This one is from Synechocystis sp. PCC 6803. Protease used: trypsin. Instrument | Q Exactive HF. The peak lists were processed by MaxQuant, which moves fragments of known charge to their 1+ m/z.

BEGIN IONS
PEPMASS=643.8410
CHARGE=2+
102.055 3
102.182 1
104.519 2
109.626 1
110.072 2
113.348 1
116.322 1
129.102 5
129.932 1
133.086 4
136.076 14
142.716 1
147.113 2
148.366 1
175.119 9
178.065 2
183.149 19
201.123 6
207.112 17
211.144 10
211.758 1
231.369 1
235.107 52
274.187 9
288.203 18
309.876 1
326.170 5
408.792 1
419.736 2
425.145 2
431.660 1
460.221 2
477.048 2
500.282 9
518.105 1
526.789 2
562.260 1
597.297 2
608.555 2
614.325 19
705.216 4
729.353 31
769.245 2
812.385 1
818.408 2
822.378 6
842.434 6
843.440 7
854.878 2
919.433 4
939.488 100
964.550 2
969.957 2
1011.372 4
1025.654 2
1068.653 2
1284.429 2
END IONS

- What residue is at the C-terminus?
  Arginine (R).

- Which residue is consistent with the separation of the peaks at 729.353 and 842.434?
  The spacing comes out at 113.081. That corresponds to leucine or isoleucine (L/I), residue mass 113.084.

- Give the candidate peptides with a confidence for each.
  YALPIDNPEVR, near certain

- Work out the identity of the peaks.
  102.055,imm E
136.076,imm Y
175.119,y1
183.149,internal LP-CO
207.112,a2
211.144,internal LP
235.107,b2
274.187,y2
326.170,internal PID
500.282,y4
526.789,y9++
597.297,y5-NH3
614.325,y5
729.353,y6
842.434,y7
939.488,y8

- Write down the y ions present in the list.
  y1, y2, y4, y5, y6, y7, y8 and y9.

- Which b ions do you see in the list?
  b2.

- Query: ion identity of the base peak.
  m/z: 939.488 | Ion: y8 | Description: the last 8 residues (PIDNPEVR), charge 1+